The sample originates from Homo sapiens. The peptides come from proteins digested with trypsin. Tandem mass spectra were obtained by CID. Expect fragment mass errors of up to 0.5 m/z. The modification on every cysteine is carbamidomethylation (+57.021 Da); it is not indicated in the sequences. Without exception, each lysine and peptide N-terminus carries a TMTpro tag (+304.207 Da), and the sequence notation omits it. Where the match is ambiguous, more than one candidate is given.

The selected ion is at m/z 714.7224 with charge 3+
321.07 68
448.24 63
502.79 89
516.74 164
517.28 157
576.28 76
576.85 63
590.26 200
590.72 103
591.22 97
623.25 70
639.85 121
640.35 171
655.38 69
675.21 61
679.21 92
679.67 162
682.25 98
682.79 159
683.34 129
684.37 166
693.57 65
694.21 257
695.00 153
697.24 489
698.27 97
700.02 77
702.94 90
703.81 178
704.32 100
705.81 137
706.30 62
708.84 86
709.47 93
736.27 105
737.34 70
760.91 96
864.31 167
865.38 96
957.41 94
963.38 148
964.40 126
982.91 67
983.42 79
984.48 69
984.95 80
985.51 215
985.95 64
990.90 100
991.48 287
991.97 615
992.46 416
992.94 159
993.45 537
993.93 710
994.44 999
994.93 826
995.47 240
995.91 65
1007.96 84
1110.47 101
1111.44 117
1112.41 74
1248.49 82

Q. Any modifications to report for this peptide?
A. No, none to report.

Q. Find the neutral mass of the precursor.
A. A neutral mass of 2141.145 Da follows from (m/z − 1.00728) × 3.

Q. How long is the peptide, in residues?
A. 12 residues long.

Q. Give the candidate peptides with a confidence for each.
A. KGTHFVQLCCQR [99%]

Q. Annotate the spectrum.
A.
623.25  y4
736.27  y5
864.31  y6
963.38  y7
1110.47  y8
675.21  y10^2
448.24  b3^2
516.74  b4^2
590.26  b5^2
640.35  b6^2
704.32  b7^2
760.91  b8^2
709.47  a1
708.84  p-H2O^3
865.38  y6 iso1